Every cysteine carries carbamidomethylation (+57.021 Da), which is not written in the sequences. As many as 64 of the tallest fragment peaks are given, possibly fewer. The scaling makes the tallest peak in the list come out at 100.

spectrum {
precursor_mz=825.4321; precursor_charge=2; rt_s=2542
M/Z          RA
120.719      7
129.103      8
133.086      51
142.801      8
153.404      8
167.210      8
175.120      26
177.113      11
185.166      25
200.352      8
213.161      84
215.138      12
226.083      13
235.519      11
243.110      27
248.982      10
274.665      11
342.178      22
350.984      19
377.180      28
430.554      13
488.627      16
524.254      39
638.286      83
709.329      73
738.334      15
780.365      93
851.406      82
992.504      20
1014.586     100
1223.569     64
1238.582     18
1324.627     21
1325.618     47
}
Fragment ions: 175.120 = y1; 377.180 = y3; 524.254 = y4; 638.286 = y5; 709.329 = y6; 780.365 = y7; 851.406 = y8; 1223.569 = y11; 1324.627 = y12; 213.161 = b2; 185.166 = a2; 215.138 = internal LT
Sequence: VLLTSDK[Acetyl]AAANFSDR
Posterior probability: 99%
Modifications: acetylation on K7; Chemical formula: C71H116N20O25; Precursor error: +4.6 ppm; Share of listed intensity explained: 58%; Bond coverage: 10 of 14; Protein: CCR4-NOT transcription complex subunit 1 (CNOT1, A5YKK6); Position in protein: 1175-1189

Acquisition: Taxon: Homo sapiens. Cleavage enzyme: trypsin. Ions fragmented via HCD.